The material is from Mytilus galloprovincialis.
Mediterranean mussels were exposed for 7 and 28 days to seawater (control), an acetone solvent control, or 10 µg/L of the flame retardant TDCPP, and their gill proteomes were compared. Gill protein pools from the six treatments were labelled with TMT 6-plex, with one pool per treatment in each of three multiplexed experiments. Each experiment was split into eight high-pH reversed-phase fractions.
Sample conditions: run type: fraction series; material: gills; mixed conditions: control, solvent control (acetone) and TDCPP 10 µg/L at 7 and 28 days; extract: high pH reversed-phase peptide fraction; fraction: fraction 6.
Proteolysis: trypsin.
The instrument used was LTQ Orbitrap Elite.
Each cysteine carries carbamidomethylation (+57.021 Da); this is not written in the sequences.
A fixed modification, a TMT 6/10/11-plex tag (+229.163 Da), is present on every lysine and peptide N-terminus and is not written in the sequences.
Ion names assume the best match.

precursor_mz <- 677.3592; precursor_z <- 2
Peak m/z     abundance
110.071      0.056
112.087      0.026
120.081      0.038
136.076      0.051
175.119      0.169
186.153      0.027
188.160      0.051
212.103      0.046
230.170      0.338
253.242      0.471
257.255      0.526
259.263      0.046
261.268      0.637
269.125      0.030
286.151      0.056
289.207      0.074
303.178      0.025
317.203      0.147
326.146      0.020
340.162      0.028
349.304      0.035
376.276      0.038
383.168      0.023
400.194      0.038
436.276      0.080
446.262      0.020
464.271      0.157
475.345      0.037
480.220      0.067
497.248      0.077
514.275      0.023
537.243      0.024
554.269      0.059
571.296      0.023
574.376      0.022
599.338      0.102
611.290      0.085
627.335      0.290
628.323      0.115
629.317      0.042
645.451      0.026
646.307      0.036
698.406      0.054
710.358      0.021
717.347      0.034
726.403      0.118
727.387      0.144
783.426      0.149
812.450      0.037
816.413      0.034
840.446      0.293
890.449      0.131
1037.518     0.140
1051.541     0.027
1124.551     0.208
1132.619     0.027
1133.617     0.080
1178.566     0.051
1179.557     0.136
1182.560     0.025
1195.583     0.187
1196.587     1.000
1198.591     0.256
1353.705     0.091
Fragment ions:
m/z 175.119: y1
m/z 303.178: y2
m/z 514.275: y4
m/z 571.296: y5
m/z 286.151: y5^2
m/z 628.323: y6
m/z 727.387: y7
m/z 890.449: y8
m/z 1037.518: y9
m/z 317.203: b1
m/z 464.271: b2
m/z 627.335: b3
m/z 726.403: b4
m/z 783.426: b5
m/z 840.446: b6
m/z 1051.541: b8
m/z 400.194: y3-NH3
m/z 497.248: y4-NH3
m/z 554.269: y5-NH3
m/z 611.290: y6-NH3
m/z 710.358: y7-NH3
m/z 446.262: b2-H2O
m/z 289.207: a1
m/z 436.276: a2
m/z 599.338: a3
m/z 698.406: a4
m/z 812.450: a6
m/z 1353.705: prec
m/z 212.103: internal GGP
m/z 269.125: internal GPN
m/z 326.146: internal GGPN
m/z 340.162: internal PNQ
m/z 112.087: R-NH3 immonium
m/z 120.081: F immonium
m/z 136.076: Y immonium
m/z 230.170: intact tag
Proposed sequence: SFYVGGPNQR, 0.99
Monoisotopic mass: 1352.7040 Da | Mass error: -0.1 ppm | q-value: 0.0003 | From protein: 3-hydroxyanthranilate 3,4-dioxygenase (MGAL_10B064668, A0A8B6H4A0) | Protein positions: 49-58 | Taxon: Mytilus galloprovincialis | Order not fixed by the main ion series: P7-N8